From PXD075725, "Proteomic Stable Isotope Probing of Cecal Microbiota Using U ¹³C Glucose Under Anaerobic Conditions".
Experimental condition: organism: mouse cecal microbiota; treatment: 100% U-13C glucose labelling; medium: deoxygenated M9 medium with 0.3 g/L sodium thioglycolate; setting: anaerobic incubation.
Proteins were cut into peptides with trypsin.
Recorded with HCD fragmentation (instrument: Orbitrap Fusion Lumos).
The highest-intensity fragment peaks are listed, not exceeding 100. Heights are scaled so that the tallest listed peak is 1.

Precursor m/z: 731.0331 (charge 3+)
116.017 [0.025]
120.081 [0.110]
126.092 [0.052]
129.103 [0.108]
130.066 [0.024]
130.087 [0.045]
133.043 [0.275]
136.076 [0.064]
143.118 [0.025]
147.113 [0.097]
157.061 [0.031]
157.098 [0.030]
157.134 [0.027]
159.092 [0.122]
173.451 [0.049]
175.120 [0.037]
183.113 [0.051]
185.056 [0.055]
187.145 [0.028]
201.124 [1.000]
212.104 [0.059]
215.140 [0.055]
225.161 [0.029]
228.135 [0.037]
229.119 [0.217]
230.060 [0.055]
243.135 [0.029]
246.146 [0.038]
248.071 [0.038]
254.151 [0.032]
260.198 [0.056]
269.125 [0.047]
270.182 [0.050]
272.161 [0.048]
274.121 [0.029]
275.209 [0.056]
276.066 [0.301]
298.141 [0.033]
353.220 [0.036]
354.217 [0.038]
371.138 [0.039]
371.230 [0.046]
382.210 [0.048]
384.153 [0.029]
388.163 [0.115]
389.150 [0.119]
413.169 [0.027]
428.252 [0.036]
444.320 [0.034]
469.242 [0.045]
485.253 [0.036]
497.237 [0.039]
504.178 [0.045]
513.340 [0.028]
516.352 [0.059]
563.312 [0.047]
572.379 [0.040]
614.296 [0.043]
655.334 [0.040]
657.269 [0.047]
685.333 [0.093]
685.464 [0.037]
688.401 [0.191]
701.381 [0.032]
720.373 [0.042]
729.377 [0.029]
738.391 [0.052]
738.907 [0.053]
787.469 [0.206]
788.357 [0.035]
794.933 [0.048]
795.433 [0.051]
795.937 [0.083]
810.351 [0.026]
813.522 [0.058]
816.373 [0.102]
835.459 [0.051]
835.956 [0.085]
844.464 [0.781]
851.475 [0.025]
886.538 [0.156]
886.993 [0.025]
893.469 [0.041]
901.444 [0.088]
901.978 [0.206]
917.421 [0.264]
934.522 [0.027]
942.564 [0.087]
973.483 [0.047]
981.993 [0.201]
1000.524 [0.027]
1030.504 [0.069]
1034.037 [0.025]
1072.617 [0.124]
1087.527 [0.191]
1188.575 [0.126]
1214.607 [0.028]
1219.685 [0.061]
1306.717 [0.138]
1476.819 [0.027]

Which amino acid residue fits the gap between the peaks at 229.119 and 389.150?
The spacing comes out at 160.031. That corresponds to cysteine (C) with carbamidomethylation, residue mass 160.031.

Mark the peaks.
- y1 +K, 147.11
- y2 +K, 275.21
- y4 +QI, 516.35
- y6 +GD, 688.40
- y7 +V, 787.47
- y8 +V, 886.54
- y9 +W, 1072.62
- y10 +F, 1219.69
- y11 +S, 1306.72
- y13 +GL, 1476.82
- y14^2+ +N, 795.94
- y15^2+ +P, 844.46
- y16^2+ +D, 901.98
- y17^2+ +C[+57.0215], 981.99
- b2 +DL, 229.12
- b3 +C[+57.0215], 389.15
- b4 +D, 504.18
- y1-H2O, 129.10
- y1-NH3, 130.09
- y15-H2O^2+, 835.46
- y15-NH3^2+, 835.96
- y16-NH3^2+, 893.47
- y17-NH3^2+, 973.48
- b3-H2O, 371.14
- a2, 201.12
- int. VG, 157.10
- int. PN, 212.10
- int. C[+57.0215]D-CO, 248.07
- int. PNG, 269.13
- int. LC[+57.0215], 274.12
- int. C[+57.0215]D, 276.07
- int. PNGL, 382.21
- int. DPNG, 384.15
- int. PNGLS, 469.24
- F immonium, 120.08
- C(cam) immonium, 133.04
- W immonium, 159.09

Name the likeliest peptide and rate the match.
DLC[+57.0215]DPNGLSFWVVGDQIKK
ID confidence: 0.99

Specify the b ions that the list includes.
b2, b3 and b4.

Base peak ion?
Ion a2 is the peak at m/z 201.124: the first 2 residues (DL), charge 1+, minus CO.

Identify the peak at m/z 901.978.
The peak at m/z 901.978 belongs to y16^2+, i.e. the last 16 residues (DPNGLSFWVVGDQIKK), charge 2+.